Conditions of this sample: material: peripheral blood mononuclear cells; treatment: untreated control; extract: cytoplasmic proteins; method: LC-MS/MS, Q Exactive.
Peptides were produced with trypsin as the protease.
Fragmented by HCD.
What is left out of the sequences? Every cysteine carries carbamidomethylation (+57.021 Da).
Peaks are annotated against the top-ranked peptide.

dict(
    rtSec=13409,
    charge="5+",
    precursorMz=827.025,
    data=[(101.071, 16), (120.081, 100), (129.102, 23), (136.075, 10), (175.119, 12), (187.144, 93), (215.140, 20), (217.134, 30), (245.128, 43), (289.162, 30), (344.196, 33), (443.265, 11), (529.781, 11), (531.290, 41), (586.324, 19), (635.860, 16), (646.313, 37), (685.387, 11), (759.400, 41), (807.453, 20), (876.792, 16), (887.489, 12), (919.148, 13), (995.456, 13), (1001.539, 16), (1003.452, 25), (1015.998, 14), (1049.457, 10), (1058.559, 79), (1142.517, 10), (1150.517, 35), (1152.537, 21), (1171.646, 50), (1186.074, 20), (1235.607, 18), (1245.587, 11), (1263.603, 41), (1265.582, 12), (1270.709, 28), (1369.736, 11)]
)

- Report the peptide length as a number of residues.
  35 residues long.

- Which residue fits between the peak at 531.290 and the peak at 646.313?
  The gap equals 115.023 and corresponds to aspartate (D), which has a residue mass of 115.027.

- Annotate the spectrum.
  y1 at 175.12; y2 at 289.16; y4 at 531.29; y5 at 646.31; y6 at 759.40; y7 at 887.49; y8 at 1001.54; y9 at 1058.56; y9++ at 529.78; y10 at 1171.65; y10++ at 586.32; y11 at 1270.71; y11++ at 635.86; y12++ at 685.39; y14++ at 807.45; y24+++ at 919.15; b2 at 215.14; b8 at 1003.45; b9 at 1150.52; b10 at 1263.60; b17++ at 1016.00; b20++ at 1186.07; b10-H2O at 1245.59; a2 at 187.14; a10 at 1235.61; internal FP-CO at 217.13; internal FP at 245.13; internal PFV at 344.20; internal PFVV at 443.27; Q immonium at 101.07; F immonium at 120.08

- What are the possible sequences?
  * TLDSWRDEFLIQASPRDPENFPFVVLGNKIDLENR, probability 0.99

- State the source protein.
  Ras-related protein Rab-7a (RAB7A, P51149), residues 98 to 132.

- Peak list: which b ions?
  b2, b8, b9, b10, b17 and b20.

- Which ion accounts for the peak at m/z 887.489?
  m/z 887.489, ion y7, the last 7 residues (KIDLENR), charge 1+.